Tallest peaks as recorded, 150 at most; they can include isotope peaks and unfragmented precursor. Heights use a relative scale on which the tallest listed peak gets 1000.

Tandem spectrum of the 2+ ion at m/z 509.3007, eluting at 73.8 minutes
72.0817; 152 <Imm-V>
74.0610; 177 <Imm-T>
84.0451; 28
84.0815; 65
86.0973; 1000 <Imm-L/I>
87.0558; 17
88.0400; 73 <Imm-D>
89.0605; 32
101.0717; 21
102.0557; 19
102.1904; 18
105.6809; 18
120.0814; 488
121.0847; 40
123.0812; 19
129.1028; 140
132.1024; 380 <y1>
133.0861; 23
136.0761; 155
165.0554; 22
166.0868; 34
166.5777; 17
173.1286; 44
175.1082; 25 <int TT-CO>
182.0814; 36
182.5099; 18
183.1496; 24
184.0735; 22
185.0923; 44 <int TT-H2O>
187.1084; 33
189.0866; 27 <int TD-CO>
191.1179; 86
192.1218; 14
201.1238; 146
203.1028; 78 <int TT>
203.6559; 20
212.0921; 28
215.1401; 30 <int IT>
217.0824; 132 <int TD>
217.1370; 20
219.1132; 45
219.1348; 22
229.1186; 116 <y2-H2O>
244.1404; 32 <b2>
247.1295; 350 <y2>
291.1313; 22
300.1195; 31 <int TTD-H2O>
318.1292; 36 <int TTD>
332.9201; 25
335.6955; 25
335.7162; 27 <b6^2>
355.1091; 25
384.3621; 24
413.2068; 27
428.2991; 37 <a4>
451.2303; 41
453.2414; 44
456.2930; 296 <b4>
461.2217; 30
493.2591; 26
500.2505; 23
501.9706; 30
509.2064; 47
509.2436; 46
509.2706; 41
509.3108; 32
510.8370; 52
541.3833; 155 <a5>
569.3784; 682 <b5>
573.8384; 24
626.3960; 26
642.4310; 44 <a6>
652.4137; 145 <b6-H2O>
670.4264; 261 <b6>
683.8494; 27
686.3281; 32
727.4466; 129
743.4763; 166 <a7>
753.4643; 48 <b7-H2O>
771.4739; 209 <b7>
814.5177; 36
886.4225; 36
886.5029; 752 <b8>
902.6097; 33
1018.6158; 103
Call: SRVLITTDL
Confidence in the match: secure, 99%
Calculated mass: 1016.5866 Da; Error: +0.2 ppm; Explained intensity: 67%; Backbone bonds with an ion: 6 of 8; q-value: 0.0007; Neutral mass: 1016.587 Da; Order taken from the database: S1-R2, V3-L4

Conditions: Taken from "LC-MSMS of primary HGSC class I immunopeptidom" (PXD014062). Taxonomy: Homo sapiens. Sample details: material: ovarian tumor tissue; clinical group: high-grade serous ovarian carcinoma; extract: MHC class I immunoprecipitated peptides (W6/32). Take into account that no protease digestion was applied to these peptides. Spectra from Q Exactive HF.